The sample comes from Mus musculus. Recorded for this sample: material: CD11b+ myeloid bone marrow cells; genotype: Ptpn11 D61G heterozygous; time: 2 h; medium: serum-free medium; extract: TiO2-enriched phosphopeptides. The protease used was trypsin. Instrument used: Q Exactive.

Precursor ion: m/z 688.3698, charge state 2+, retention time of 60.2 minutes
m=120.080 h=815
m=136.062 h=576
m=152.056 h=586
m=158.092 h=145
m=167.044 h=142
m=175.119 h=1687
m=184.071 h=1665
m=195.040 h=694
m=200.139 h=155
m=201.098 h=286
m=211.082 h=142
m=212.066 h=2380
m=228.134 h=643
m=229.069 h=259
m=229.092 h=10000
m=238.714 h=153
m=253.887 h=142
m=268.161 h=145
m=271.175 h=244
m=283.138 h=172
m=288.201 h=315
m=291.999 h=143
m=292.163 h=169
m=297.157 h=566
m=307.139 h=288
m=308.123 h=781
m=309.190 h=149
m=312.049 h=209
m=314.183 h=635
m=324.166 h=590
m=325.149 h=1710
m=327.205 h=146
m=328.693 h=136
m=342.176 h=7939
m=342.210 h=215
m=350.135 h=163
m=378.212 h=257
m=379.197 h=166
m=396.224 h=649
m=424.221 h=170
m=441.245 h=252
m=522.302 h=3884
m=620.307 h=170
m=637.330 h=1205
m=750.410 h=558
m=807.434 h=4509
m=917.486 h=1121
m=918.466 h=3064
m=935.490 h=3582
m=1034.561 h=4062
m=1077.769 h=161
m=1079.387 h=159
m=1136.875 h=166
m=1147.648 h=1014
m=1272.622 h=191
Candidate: NNLVQGIDSFIR
Est. probability: 0.99
Other possibilities: n/a
Chemical formula: C60H98N18O19; Cleavages seen: 9 of 11; Protein's organism: Mus musculus; Observed mass: 1374.725 Da; Peptide ends: one end was not made by the enzyme
Matched peaks:
  229.092 b2
  342.176 b3
  807.434 y7
  1034.561 y9
  522.302 y4
  935.490 y8
  918.466 y8-17
  212.066 b2-17
  325.149 b3-17
  175.119 y1
  637.330 y5
  917.486 y8-18
  1147.648 y10
  120.080 F immonium
  228.134 internal-NL
  314.183 a3
  324.166 b3-18
  750.410 y6
  288.201 y2
  201.098 a2
  441.245 b4
  271.175 y2-17
  424.221 b4-17
  620.307 y5-17
  350.135 internal-DSF
  200.139 internal-NL-28
  327.205 internal-NLV
  158.092 y1-17
  211.082 b2-18